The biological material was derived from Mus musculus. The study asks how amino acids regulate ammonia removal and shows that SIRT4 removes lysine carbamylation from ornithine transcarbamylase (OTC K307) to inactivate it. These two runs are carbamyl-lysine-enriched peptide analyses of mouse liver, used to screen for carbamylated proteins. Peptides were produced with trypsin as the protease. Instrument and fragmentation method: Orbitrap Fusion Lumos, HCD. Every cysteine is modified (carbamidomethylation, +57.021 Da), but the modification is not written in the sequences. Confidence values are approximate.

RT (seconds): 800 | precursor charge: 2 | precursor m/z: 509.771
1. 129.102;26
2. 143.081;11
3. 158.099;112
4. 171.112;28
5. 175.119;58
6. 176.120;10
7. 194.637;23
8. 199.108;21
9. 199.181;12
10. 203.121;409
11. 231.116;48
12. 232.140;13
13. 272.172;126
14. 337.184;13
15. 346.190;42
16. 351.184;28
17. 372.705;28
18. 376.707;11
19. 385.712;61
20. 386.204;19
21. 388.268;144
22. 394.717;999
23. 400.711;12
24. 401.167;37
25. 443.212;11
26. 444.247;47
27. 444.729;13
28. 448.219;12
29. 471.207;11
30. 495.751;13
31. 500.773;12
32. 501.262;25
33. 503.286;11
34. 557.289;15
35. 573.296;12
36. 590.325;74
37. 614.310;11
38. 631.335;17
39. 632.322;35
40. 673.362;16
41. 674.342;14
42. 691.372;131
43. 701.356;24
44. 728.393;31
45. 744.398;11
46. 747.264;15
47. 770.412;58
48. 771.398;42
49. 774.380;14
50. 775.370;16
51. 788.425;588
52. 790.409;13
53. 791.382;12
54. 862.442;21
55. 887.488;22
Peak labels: y8 at 788.425, y8++ at 394.717, y9 at 887.488, y9++ at 444.247, b2 at 231.116, b7 at 701.356, y1-H2O at 129.102, y8-H2O at 770.412, y8-NH3 at 771.398, y8-H2O++ at 385.712, y8-NH3++ at 386.204, a2 at 203.121, a7 at 673.362, p-H2O++ at 500.773, p-NH3++ at 501.262, AA internal at 143.081, VA internal at 171.112
Matches:
* MVAALQSGNK | 55%
Neutral mass: 1017.527 Da